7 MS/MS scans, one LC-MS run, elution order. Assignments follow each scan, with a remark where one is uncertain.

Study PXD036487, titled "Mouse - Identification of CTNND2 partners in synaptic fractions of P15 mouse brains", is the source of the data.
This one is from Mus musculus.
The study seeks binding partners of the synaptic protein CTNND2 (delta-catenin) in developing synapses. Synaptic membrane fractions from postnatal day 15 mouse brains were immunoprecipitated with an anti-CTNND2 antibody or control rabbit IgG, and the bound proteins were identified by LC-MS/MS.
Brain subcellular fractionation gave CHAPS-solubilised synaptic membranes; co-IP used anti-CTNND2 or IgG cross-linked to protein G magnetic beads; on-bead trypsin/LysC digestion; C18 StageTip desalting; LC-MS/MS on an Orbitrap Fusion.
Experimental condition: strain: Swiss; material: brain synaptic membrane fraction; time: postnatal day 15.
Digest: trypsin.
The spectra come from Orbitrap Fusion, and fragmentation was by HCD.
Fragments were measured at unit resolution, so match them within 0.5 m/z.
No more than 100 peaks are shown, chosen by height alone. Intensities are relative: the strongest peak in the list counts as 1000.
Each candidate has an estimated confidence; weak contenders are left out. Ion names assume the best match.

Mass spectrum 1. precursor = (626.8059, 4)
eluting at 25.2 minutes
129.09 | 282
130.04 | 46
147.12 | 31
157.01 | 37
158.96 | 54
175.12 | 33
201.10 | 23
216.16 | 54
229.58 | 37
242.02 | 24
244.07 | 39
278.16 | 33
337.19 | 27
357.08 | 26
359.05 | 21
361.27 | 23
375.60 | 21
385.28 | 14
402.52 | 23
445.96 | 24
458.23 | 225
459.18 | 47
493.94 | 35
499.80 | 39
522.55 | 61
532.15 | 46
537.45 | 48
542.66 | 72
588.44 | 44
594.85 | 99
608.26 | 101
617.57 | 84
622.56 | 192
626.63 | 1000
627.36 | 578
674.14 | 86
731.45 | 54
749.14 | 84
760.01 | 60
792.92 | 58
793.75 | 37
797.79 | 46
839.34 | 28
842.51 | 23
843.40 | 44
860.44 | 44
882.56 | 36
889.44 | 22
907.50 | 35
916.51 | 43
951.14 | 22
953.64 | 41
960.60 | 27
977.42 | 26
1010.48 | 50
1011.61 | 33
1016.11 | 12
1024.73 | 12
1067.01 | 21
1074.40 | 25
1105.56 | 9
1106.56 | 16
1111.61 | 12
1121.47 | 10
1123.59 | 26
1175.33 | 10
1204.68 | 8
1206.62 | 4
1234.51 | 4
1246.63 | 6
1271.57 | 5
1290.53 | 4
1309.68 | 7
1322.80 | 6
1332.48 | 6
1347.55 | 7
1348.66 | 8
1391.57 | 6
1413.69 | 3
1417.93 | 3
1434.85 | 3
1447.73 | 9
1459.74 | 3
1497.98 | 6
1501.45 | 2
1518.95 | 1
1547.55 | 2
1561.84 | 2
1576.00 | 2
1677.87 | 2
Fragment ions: 175.12 [y1]; 361.27 [y3]; 458.23 [y4]; 229.58 [y4^2]; 337.19 [y6^2]; 889.44 [y8]; 493.94 [y9^2]; 522.55 [y10^2]; 1010.48 [y19^2]; 1067.01 [y20^2]; 792.92 [y22^3]; 244.07 [b2]; 731.45 [b13^2]; 760.01 [b14^2]; 916.51 [b17^2]; 907.50 [b17-H2O^2]; 951.14 [b18-H2O^2]; 216.16 [a2]; 674.14 [b12^2 or y19^3]; 622.56 [p-H2O^4]; 459.18 [y4+i]
Assignment: KDQLDSVSGRMEN(deam)GPSESKPVSR
Chance of being right: 0.90
Close rivals: -
PTMs: deamidation on N13; Neutral mass: 2503.194 Da

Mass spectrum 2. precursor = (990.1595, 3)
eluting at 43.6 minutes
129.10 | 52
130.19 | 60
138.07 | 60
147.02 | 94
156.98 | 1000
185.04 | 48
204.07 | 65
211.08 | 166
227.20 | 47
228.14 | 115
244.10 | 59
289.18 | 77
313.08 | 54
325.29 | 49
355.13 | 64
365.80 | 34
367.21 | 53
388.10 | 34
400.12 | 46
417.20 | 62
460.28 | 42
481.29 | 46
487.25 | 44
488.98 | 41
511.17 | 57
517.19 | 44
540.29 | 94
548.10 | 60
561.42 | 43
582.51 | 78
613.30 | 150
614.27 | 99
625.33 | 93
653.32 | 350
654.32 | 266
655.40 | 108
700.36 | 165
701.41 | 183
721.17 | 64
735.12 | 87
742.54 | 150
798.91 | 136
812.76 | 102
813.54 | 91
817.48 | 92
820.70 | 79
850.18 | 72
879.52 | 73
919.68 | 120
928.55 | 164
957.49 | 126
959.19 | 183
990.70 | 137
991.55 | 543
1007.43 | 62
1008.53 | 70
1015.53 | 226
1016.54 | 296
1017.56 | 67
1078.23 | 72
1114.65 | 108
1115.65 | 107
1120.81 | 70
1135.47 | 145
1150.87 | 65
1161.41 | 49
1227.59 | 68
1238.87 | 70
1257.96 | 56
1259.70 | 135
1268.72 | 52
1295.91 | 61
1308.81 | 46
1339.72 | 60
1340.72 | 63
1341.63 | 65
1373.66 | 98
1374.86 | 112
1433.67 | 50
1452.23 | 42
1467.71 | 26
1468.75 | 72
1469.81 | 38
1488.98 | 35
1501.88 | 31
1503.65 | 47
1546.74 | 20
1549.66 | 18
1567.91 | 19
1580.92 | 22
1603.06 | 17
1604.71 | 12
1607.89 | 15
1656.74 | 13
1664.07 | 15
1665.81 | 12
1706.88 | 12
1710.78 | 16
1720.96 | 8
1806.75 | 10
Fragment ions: 147.02 [y1]; 289.18 [y3]; 417.20 [y4]; 613.30 [y6]; 700.36 [y7]; 928.55 [y9]; 1015.53 [y10]; 1114.65 [y11]; 1373.66 [y14]; 1501.88 [y15]; 228.14 [b2]; 325.29 [b3]; 540.29 [b5]; 653.32 [b6]; 879.52 [b8]; 1007.43 [b9]; 1268.72 [b12]; 1339.72 [b13]; 1467.71 [b14]; 1710.78 [b16]; 1135.47 [b22^2]; 1340.72 [b26^2]; 129.10 [y1-H2O]; 400.12 [y4-NH3]; 742.54 [y15-H2O^2]; 211.08 [b2-NH3]; 625.33 [a6]
Assignment: ARPSQLPEQSSSAQQN(deam)GSVSDISPVQAAK
Chance of being right: 0.75
Close rivals: ARPSQLPEQSSSAQ(deam)QNGSVSDISPVQAAK 0.10; ARPSQLPEQSSSAQQ(deam)NGSVSDISPVQAAK 0.05
Positional isomers that this scan does not fully resolve.
Neutral mass: 2967.457 Da

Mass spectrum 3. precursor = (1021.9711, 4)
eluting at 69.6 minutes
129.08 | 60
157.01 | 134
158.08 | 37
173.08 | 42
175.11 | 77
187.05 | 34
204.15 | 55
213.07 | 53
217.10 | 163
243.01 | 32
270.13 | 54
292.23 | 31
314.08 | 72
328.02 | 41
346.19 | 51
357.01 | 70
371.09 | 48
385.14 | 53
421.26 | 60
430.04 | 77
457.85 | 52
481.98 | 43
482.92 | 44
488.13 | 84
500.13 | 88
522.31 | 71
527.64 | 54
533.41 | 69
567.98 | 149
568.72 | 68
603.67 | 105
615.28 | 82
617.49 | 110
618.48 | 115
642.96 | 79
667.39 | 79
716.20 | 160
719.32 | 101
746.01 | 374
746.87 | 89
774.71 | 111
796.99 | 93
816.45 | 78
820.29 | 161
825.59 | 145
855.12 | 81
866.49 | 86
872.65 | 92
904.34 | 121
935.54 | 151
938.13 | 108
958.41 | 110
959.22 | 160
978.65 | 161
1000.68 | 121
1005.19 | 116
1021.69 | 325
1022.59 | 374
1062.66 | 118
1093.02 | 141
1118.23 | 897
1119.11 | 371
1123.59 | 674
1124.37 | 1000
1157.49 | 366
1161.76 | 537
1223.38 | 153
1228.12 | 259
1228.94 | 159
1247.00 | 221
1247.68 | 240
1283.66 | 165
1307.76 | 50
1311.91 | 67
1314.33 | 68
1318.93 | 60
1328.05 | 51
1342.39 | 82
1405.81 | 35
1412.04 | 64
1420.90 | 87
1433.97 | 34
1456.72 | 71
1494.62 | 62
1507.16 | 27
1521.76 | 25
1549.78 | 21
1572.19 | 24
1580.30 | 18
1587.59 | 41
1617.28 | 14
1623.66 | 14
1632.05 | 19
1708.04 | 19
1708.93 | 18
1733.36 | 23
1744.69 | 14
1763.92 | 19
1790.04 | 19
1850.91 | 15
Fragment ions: 533.41 [y4]; 719.32 [y6]; 820.29 [y7]; 667.39 [y12^2]; 1420.90 [y13]; 796.99 [y15^2]; 904.34 [y17^2]; 1005.19 [y19^2]; 1118.23 [y21^2]; 746.01 [y21^3]; 1161.76 [y22^2]; 774.71 [y22^3]; 1062.66 [y29^3]; 1157.49 [y32^3]; 1228.12 [y34^3]; 217.10 [b2]; 346.19 [b3]; 500.13 [b5]; 615.28 [b6]; 716.20 [b7]; 1247.00 [b23^2]; 129.08 [y1-H2O]; 328.02 [b3-H2O]; 385.14 [b4-H2O]; 481.98 [b5-H2O]
Assignment: TDEGPDTPSYN(deam)RDNSISPESDVDTASTISLVTGETERK
Chance of being right: 0.40
Close rivals: TDEGPDTPSYNRDN(deam)SISPESDVDTASTISLVTGETERK 0.35; TDEGPDTPSYNRDNSISPESDVDTASTISLVTGETERK as its M+1 isotope 0.05
Neutral mass: 4083.855 Da

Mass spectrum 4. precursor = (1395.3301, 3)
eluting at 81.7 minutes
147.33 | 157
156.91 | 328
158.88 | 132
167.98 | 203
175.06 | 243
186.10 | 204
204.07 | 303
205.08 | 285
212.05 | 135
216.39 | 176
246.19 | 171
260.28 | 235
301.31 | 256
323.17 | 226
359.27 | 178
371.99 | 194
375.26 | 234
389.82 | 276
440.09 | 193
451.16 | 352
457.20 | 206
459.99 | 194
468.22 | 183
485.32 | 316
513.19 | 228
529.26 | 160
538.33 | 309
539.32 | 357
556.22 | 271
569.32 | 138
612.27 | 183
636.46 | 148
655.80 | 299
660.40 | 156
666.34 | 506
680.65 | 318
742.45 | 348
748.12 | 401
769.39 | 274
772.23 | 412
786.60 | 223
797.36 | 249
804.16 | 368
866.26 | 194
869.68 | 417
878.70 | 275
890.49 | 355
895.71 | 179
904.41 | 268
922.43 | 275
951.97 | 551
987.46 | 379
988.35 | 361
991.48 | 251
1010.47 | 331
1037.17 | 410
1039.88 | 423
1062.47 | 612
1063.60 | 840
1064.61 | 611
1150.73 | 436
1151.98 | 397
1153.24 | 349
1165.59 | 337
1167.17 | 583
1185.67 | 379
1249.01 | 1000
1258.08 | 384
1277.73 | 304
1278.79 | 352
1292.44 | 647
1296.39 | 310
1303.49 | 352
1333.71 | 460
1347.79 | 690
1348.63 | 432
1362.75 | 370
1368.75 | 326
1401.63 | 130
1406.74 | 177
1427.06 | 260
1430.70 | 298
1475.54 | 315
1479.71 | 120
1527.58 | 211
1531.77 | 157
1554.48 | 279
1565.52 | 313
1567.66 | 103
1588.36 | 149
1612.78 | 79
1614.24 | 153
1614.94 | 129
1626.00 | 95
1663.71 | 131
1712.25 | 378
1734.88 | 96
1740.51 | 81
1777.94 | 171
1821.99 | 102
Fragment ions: 147.33 [y1]; 260.28 [y2]; 375.26 [y3]; 538.33 [y4]; 1063.60 [y9]; 1150.73 [y10]; 1278.79 [y11]; 1567.66 [y14]; 878.70 [y16^2]; 1039.88 [y29^3]; 301.31 [b3]; 371.99 [b4]; 485.32 [b5]; 556.22 [b6]; 797.36 [b8]; 1614.24 [y30-H2O^2]; 468.22 [b5-NH3]; 666.34 [b7-H2O]; 922.43 [b10-NH3]; 1401.63 [b14-H2O]; 1734.88 [b18-NH3]; 457.20 [a5]; 769.39 [a8]; 158.88 [imm W]
Assignment: TAQALAQLAAQHSQSGSTTTSSWDMGSTTQSPSLVQ(deam)YDLK
Chance of being right: 0.20
Close rivals: TAQALAQLAAQHSQSGSTTTSSWDMGSTTQSPSLVQYDLK as its M+1 isotope 0.20; TAQALAQ(deam)LAAQHSQSGSTTTSSWDMGSTTQSPSLVQYDLK 0.10; TAQALAQLAAQ(deam)HSQSGSTTTSSWDMGSTTQSPSLVQYDLK 0.10
Neutral mass: 4182.968 Da

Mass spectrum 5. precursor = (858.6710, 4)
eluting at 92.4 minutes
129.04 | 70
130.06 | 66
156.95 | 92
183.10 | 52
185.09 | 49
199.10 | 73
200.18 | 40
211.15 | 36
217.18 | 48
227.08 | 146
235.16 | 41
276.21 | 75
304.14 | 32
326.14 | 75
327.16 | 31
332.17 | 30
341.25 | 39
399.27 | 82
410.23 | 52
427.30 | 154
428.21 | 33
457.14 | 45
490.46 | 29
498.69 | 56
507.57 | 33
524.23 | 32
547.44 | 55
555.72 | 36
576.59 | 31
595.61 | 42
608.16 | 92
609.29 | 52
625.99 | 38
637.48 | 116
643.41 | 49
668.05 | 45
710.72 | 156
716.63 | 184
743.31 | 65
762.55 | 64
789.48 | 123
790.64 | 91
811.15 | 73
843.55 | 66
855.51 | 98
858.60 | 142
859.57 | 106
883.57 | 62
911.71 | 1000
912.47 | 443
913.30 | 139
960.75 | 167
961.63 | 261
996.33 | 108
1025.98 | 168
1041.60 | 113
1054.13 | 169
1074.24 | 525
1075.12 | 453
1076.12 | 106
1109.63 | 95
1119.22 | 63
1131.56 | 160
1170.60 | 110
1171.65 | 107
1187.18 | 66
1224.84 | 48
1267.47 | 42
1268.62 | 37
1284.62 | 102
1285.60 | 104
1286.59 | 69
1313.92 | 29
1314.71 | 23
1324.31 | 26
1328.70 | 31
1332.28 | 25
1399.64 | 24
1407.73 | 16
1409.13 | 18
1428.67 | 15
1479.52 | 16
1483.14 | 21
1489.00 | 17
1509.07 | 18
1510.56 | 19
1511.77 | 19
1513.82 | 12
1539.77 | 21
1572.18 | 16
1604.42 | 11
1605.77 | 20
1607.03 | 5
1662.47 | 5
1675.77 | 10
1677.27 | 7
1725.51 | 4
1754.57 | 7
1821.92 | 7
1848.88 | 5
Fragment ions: 276.21 [y2]; 789.48 [y13^2]; 1821.92 [y15]; 911.71 [y15^2]; 1025.98 [y17^2]; 1074.24 [y18^2]; 716.63 [y18^3]; 1131.56 [y19^2]; 1224.84 [y21^2]; 200.18 [b2]; 427.30 [b4]; 524.23 [b5]; 637.48 [b6]; 883.57 [b8]; 1041.60 [b10]; 1170.60 [b11]; 1285.60 [b12]; 643.41 [b12^2]; 129.04 [y1-H2O]; 1187.18 [y20-H2O^2]; 183.10 [b2-NH3]; 410.23 [b4-NH3]; 399.27 [a4]; 855.51 [a8]; 608.16 [y15^3 or y5]; 710.72 [y18-H2O^3 or y18-NH3^3]; 428.21 [b4+i]; 1286.59 [b12+i]
Assignment: KANIPIMDTGEN(deam)PEVPFPRDMIDLEANFEK
Chance of being right: 0.70
Close rivals: KANIPIMDTGENPEVPFPRDMIDLEANFEK as its M+1 isotope 0.15; KANIPIMDTGENPEVPFPRDMIDLEAN(deam)FEK 0.10
Neutral mass: 3430.655 Da

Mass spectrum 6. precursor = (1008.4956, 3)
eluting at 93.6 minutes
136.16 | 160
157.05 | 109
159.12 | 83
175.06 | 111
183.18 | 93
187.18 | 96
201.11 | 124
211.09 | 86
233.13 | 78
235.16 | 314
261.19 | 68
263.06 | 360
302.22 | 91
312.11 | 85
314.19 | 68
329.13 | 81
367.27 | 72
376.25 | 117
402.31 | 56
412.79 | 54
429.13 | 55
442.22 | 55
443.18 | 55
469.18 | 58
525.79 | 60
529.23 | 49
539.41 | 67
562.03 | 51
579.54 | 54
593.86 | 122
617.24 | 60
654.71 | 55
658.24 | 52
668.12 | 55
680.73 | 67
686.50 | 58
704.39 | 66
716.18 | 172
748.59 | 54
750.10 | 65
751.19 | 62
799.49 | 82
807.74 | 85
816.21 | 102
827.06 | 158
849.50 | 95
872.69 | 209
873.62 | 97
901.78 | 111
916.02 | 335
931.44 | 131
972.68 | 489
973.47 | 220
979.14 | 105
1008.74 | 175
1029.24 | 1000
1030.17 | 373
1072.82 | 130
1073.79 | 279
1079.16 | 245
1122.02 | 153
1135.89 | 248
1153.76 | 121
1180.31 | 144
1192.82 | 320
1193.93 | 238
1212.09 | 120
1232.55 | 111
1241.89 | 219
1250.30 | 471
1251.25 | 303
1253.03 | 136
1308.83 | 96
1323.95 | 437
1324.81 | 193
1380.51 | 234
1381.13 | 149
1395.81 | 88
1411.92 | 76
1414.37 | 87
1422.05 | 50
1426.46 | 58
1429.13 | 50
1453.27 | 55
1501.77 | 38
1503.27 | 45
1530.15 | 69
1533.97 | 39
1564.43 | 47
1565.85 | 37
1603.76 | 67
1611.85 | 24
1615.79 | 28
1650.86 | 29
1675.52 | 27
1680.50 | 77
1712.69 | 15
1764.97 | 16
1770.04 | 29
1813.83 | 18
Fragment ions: 175.06 [y1]; 593.86 [y9^2]; 1501.77 [y12]; 1615.79 [y13]; 539.41 [y13^3]; 872.69 [y15^2]; 916.02 [y16^2]; 972.68 [y17^2]; 1029.24 [y18^2]; 1135.89 [y20^2]; 1192.82 [y21^2]; 1250.30 [y22^2]; 1323.95 [y23^2]; 1380.51 [y24^2]; 263.06 [b2]; 376.25 [b3]; 157.05 [y1-H2O]; 799.49 [y13-H2O^2]; 849.50 [b7-NH3]; 235.16 [a2]; 136.16 [imm Y]
Assignment: VYLFDNNVILSGANLSDSYFTNRQDR as its M+2 isotope
Chance of being right: 0.95
Close rivals: -
PTMs: none; Neutral mass: 3022.465 Da (M+2 peak)

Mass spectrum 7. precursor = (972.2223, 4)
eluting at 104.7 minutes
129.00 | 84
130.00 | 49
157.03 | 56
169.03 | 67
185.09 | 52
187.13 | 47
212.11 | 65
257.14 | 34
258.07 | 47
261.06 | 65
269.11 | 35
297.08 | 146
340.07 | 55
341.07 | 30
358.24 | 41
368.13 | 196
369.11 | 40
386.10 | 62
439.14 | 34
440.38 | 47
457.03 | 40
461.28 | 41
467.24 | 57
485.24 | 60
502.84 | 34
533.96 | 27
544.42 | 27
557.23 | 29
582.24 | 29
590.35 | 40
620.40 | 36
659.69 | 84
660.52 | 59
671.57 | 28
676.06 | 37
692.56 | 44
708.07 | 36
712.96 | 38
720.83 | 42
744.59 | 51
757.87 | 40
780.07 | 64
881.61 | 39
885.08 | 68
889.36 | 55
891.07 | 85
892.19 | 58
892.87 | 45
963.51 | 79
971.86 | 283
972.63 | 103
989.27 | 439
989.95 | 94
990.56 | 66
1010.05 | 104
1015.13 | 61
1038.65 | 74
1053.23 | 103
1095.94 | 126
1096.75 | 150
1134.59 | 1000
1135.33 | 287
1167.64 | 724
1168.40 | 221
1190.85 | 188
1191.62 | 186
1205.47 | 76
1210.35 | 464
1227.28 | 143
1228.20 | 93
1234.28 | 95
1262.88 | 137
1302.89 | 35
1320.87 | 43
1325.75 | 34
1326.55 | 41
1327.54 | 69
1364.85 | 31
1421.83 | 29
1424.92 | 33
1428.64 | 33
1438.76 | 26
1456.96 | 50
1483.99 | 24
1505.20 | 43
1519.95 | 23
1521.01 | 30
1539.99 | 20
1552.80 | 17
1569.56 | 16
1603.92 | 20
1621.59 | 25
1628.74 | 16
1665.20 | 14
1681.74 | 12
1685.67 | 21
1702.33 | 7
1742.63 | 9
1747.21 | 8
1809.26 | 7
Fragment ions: 261.06 [y2]; 461.28 [y4]; 590.35 [y5]; 720.83 [y12^2]; 1681.74 [y14]; 891.07 [y15^2]; 989.27 [y17^2]; 659.69 [y17^3]; 1038.65 [y18^2]; 1227.28 [y21^2]; 1262.88 [y22^2]; 1456.96 [y25^2]; 1010.05 [y26^3]; 1134.59 [y29^3]; 1167.64 [y30^3]; 1210.35 [y32^3]; 187.13 [b2]; 258.07 [b3]; 386.10 [b5]; 485.24 [b6]; 1053.23 [b20^2]; 129.00 [y1-H2O]; 169.03 [b2-H2O]; 297.08 [b4-H2O]; 368.13 [b5-H2O]; 467.24 [b6-H2O]; 582.24 [b7-H2O]; 1095.94 [y19^2 or y28^3]; 1190.85 [y10 or y31^3]; 369.11 [b5-H2O+i]
Assignment: EGAGAVDEEDFIKAFDDVPVVQIYSSRDLEESINK as its M+1 isotope
Chance of being right: 0.99
Close rivals: -
PTMs: none; Neutral mass: 3884.860 Da (M+1 peak)